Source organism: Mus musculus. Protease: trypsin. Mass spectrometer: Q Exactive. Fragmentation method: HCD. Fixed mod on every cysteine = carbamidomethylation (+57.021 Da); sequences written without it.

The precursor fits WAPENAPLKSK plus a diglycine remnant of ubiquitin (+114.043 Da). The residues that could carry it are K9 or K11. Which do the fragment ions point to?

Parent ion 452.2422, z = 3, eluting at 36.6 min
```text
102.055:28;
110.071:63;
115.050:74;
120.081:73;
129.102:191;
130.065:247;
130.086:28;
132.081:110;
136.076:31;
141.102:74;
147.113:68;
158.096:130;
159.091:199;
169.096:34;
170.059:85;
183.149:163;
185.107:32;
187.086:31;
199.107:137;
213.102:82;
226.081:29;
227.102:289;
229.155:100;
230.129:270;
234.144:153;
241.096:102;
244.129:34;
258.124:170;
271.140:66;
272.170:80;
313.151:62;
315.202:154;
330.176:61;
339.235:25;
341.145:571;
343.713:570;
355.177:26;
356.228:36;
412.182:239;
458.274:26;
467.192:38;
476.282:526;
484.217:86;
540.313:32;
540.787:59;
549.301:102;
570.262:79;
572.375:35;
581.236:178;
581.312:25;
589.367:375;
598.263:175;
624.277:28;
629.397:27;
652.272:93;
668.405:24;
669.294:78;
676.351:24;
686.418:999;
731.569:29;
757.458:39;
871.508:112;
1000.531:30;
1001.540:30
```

Ion(s) y1 at 147.113 and y2 at 234.144: match for K9, no match for K11. The modified residue is K9: WAPENAPLK(gg)SK.

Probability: 99%
Assignments:
y1: 147.11
y2: 234.14
y3: 476.28
y4: 589.37
y5: 686.42
y5 2+: 343.71
y6: 757.46
y7: 871.51
y8: 1000.53
y9 2+: 549.30
b2: 258.12
b3: 355.18
b4: 484.22
b5: 598.26
b6: 669.29
y1-H2O: 129.10
y1-NH3: 130.09
y3-H2O: 458.27
y5-H2O: 668.41
y9-NH3 2+: 540.79
b5-NH3: 581.24
b6-NH3: 652.27
a2: 230.13
a5: 570.26
internal AP-CO: 141.10
internal AP: 169.10
internal PE-CO: 199.11
internal PE: 227.10
internal K(gg)S: 330.18
internal PEN: 341.15
internal LK(gg): 356.23
internal APEN: 412.18
internal PLK(gg)S: 540.31
Imm-E: 102.06
Imm-W: 159.09
y8 M+1: 1001.54